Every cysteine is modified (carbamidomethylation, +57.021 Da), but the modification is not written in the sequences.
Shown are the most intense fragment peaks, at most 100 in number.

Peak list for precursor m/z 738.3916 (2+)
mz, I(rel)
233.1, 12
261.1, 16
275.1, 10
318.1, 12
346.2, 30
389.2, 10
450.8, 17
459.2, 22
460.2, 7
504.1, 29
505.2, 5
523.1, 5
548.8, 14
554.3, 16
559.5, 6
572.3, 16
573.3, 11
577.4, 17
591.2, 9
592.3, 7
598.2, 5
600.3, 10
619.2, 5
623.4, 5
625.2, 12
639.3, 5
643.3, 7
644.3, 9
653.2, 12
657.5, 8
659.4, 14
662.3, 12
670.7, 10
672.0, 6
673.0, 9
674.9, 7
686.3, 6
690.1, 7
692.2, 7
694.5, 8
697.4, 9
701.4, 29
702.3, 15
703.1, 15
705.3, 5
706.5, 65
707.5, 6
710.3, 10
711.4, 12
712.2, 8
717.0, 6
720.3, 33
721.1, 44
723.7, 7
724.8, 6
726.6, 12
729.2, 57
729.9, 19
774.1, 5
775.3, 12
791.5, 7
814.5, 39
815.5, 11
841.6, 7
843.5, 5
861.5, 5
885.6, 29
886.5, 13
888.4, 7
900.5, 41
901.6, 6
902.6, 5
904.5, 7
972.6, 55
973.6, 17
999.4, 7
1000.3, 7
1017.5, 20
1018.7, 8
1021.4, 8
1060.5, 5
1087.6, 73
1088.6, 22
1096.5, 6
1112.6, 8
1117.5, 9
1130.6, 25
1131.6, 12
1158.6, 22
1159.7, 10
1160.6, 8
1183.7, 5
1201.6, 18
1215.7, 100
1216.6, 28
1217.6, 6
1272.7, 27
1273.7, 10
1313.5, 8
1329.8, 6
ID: M[Oxidation]LGADSALEIIAAGK, probability 99%
Elemental formula: C63H110N16O22S; Calculated monoisotopic mass: 1474.7701 Da; Error: -1.0 ppm; Share of listed intensity explained: 59%; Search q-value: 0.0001; Source protein: Fatty acid oxidation complex subunit alpha (fadB, Q8X8I2); Measured neutral mass: 1474.769 Da
Assigned peaks: 275.1 y3 +AGK, 346.2 y4 +A, 459.2 y5 +I, 572.3 y6 +I, 701.4 y7 +E, 814.5 y8 +L, 885.6 y9 +A, 972.6 y10 +S, 1087.6 y11 +D, 1158.6 y12 +A, 1215.7 y13 +G, 261.1 b2 +M[Oxidation]L, 318.1 b3 +G, 389.2 b4 +A, 504.1 b5 +D, 591.2 b6 +S, 662.3 b7 +A, 775.3 b8 +L, 904.5 b9 +E, 1017.5 b10 +I, 1130.6 b11 +I, 1201.6 b12 +A, 1272.7 b13 +A, 1329.8 b14 +G, 554.3 y6-H2O, 644.3 b7-H2O, 999.4 b10-H2O, 1112.6 b11-H2O, 1183.7 b12-H2O, 233.1 a2, 729.2 precursor-H2O^2, 460.2 y5 13C, 505.2 b5 13C, 702.3 y7 13C, 815.5 y8 13C, 886.5 y9 13C, 973.6 y10 13C, 1088.6 y11 13C, 1131.6 b11 13C, 1159.7 y12 13C, 1216.6 y13 13C, 1273.7 b13 13C

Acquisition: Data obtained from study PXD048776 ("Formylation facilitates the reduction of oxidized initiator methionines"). The sample material stems from Escherichia coli. The study asks how formylation or acetylation of initiator methionines affects their oxidation and their enzymatic reduction by methionine sulfoxide reductases. These two runs appear to be in vitro assays of a formylated MobB N-terminal substrate reduced by MsrA or by MsrB. Experimental condition: method: C18 nanoLC, Orbitrap Fusion Lumos, positive mode, DDA CID. Protein digestion was performed with trypsin. Fragment ions were generated by CID. The fragment scans are low resolution (about ±0.5 m/z).